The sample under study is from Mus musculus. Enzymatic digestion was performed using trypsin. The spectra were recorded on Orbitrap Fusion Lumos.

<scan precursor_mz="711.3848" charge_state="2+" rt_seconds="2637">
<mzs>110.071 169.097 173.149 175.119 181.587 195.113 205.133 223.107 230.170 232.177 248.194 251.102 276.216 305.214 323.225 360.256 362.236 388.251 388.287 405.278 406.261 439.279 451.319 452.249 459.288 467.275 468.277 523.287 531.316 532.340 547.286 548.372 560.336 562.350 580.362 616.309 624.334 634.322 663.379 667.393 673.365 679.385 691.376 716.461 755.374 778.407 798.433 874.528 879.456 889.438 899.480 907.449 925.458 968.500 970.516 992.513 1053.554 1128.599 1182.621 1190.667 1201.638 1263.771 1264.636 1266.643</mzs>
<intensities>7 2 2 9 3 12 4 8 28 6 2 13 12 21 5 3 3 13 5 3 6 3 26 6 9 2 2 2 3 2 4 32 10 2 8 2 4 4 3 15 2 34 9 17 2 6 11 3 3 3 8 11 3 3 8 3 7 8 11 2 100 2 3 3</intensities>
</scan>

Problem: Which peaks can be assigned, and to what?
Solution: 451.32 -> y1 +K(tmtpro), 580.36 -> y2 +E, 667.39 -> y3 +S, 798.43 -> y4 +M, 899.48 -> y5 +T, 970.52 -> y6 +A, 452.25 -> b1 +(tmtpro)-M(ox), 523.29 -> b2 +A, 624.33 -> b3 +T, 755.37 -> b4 +M, 562.35 -> y2-H2O, 459.29 -> b2-CH4SO, 560.34 -> b3-CH4SO, 691.38 -> b4-CH4SO, 778.41 -> b5-CH4SO, 907.45 -> b6-CH4SO, 679.39 -> parent-CH4SO(2+), 305.21 -> intact tag

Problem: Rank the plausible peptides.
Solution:
* (tmtpro)-M(ox)ATMSEK(tmtpro) (prob. 0.99)

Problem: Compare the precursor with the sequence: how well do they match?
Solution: The calculated value is m/z 711.3848, and the resulting error is -0.1 ppm.

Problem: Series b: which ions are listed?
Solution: b1, b2, b3 and b4.

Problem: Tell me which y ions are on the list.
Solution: y1, y2, y3, y4, y5 and y6.